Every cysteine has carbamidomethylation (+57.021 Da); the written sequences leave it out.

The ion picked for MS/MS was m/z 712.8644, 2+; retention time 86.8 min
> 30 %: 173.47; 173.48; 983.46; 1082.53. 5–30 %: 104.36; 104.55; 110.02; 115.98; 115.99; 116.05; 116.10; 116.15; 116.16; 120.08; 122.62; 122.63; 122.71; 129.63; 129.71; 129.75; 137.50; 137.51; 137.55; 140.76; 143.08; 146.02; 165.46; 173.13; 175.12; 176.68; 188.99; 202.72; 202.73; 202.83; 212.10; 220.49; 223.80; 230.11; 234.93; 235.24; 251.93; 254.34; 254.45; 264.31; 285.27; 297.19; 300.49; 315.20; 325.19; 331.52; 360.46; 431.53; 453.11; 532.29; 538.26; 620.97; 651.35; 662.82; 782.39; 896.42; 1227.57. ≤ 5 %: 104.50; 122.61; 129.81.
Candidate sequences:
1) AASIVSNMLEFSR (99%)
Modified residues: none
Calculated monoisotopic mass: 1423.7129 Da
Explained intensity: 41%
Cleavages seen: 8 of 12
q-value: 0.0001
Protein match: histidine kinase (DVU_3061, Q726P5)
Position in protein: 576-588
Protein's organism: Nitratidesulfovibrio vulgaris
Marked peaks:
175.12 → y1
538.26 → y4
651.35 → y5
782.39 → y6
983.46 → y8
1082.53 → y9
143.08 → b2
230.11 → b3
212.10 → b3-H2O
325.19 → b4-H2O
120.08 → imm(F)

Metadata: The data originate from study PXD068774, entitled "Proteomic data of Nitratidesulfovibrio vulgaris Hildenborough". The sample was sourced from Nitratidesulfovibrio vulgaris str. Hildenborough. Recorded for this sample: strain: Hildenborough DSM 644; material: whole cell pellet; treatment: no sulfamethoxazole; dose: 0 µM; medium: hydrogen, acetate, sulfate; time: day 31, late stationary phase; extract: tryptic digest of crude extract. Peptides were produced with trypsin as the protease. Spectra from Orbitrap Fusion, fragmentation method HCD.